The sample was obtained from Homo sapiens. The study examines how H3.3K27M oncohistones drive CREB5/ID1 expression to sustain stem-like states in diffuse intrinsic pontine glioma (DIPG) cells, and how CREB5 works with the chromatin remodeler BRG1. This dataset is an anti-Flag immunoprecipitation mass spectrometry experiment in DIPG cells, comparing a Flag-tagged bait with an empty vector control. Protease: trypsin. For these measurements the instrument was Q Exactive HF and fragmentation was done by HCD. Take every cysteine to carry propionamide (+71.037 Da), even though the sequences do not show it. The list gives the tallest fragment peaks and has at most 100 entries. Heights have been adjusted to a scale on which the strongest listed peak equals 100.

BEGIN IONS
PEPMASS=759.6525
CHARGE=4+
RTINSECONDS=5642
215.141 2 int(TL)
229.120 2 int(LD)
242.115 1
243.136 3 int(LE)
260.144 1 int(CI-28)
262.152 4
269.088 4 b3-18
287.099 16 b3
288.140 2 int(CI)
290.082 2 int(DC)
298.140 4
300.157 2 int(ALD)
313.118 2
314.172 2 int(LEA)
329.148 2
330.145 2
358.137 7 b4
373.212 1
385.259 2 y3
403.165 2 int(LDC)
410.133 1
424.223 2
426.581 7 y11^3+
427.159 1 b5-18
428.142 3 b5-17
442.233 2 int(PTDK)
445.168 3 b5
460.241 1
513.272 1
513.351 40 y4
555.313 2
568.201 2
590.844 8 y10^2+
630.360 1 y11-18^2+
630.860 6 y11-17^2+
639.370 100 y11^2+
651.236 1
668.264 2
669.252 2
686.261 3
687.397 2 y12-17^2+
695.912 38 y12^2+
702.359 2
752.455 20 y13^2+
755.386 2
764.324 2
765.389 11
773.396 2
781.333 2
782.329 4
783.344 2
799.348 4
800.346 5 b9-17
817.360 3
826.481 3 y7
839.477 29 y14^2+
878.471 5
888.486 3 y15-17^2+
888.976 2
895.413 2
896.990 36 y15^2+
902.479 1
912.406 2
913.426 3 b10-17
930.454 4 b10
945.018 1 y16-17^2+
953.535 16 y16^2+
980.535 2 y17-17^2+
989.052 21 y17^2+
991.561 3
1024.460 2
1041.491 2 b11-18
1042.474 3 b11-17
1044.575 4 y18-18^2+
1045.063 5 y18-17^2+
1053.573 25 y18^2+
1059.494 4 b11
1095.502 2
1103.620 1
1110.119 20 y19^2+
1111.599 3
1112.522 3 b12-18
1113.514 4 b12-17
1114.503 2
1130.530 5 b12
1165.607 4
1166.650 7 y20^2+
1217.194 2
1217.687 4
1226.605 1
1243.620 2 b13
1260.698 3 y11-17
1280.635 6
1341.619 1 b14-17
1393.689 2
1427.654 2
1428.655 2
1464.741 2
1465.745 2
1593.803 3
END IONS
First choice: DGNASGTTLLEALDCILPPTRPTDKPLR [99%]
Modifications: only the fixed ones
Elemental formula: C130H219N37O44S
Precursor mass error: +1.7 ppm
Precursor neutral mass: 3034.581 Da
Order not fixed by the main ion series: D1-N3, G6-T8, P19-R21, P22-D24, P26-R28